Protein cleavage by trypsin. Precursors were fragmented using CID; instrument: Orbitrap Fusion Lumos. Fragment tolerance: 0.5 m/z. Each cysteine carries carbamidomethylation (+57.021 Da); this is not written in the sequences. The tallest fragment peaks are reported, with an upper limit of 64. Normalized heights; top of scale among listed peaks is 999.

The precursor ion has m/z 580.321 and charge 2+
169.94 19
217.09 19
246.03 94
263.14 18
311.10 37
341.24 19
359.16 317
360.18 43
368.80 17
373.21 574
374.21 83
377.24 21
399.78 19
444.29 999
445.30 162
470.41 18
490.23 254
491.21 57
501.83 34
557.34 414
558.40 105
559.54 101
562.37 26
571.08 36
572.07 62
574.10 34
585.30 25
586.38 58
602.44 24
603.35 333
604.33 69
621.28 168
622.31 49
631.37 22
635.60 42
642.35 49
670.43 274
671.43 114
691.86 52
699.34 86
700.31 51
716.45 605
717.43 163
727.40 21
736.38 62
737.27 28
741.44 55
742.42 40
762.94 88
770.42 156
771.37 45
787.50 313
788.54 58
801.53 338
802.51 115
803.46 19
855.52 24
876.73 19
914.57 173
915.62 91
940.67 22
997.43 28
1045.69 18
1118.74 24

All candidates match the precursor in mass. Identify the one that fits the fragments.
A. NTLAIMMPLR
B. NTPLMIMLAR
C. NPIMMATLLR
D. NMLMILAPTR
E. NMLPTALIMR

(D)

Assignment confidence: confident, 99%
Matched peaks:
m/z 246.03: b2
m/z 341.24: b3-18
m/z 359.16: b3
m/z 360.18: b3+i
m/z 373.21: y3
m/z 374.21: y3+i
m/z 444.29: y4
m/z 445.30: y4+i
m/z 490.23: b4
m/z 491.21: b4+i
m/z 557.34: y5
m/z 558.40: y5+i
m/z 585.30: b5-18
m/z 586.38: b5-17
m/z 603.35: b5
m/z 604.33: b5+i
m/z 670.43: y6
m/z 671.43: y6+i
m/z 699.34: b6-17
m/z 700.31: b6-17+i
m/z 716.45: b6
m/z 717.43: b6+i
m/z 770.42: b7-17
m/z 771.37: b7-17+i
m/z 787.50: b7
m/z 788.54: b7+i
m/z 801.53: y7
m/z 802.51: y7+i
m/z 914.57: y8
m/z 915.62: y8+i